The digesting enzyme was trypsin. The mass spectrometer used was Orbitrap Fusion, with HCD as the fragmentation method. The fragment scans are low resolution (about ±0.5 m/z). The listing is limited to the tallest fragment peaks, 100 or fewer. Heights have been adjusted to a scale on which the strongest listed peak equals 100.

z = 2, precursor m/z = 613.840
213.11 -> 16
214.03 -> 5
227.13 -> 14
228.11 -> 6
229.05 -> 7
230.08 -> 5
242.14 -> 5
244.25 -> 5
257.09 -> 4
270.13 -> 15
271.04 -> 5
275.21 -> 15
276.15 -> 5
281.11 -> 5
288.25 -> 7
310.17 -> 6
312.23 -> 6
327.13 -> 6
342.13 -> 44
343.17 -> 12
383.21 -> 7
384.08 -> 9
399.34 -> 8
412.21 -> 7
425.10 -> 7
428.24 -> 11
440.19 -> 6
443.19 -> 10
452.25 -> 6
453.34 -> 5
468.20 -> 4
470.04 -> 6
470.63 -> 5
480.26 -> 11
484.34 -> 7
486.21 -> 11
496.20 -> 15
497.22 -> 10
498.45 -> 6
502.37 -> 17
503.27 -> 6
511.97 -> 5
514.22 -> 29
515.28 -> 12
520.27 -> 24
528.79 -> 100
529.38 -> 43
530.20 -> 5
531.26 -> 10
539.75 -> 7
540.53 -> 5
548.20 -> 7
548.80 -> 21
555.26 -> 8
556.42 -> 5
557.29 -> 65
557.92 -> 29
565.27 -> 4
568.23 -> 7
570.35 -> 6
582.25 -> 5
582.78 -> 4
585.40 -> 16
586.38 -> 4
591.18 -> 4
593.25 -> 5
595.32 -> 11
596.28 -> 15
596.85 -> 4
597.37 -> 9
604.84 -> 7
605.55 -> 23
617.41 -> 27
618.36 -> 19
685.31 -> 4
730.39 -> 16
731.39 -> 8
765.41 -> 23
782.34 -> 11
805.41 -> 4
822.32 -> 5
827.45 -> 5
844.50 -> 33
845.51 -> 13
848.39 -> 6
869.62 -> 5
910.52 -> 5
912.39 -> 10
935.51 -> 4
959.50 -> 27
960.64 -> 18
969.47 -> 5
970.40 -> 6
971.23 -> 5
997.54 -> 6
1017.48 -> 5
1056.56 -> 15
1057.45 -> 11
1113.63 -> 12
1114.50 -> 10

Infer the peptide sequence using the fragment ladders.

The precursor m/z of 613.840 at charge 2+ translates to a neutral mass of 1225.665 Da.

Reading the y ions from the C-terminus, with water plus a proton (19.018) as the start:
y2 275.21: +256.19 = a gap consistent with K/Q + K/Q
y4 502.37: +227.16 = a gap that may be A + R, or K/Q + V, or L/I + N (this step gives no order)
y5 617.41: +115.04 = D
y6 730.39: +112.98 = L/I
y7 844.50: +114.11 = N
y8 959.50: +115.00 = D
y9 1056.56: +97.06 = P
y10 1113.63: +57.07 = G
MH+ exceeds the last y ion by 113.04, corresponding to L/I

Combined: LGPDNLD(227.16 Da)(256.19 Da). These steps give only the mass of each gap. Mass does not tell L from I, so L stands for either.

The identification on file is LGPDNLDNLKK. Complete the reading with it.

227.16: NL, 227.127 by calculation
256.19: KK, 256.190 by calculation
The whole peptide comes to 1225.667 Da, against 1225.665 measured.

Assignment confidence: firm, 99%
Annotated peaks: 275.21 y_2; 502.37 y_4; 617.41 y_5; 730.39 y_6; 844.50 y_7; 959.50 y_8; 1056.56 y_9; 528.79 y_9^2; 1113.63 y_10; 557.29 y_10^2; 383.21 b_4; 484.34 y_4-18; 827.45 y_7-17; 593.25 b_6-17; 822.32 b_8-17; 935.51 b_9-17; 480.26 b_5-17 or y_8^2; 503.27 y_4 13C; 731.39 y_6 13C; 845.51 y_7 13C; 960.64 y_8 13C; 1057.45 y_9 13C; 1114.50 y_10 13C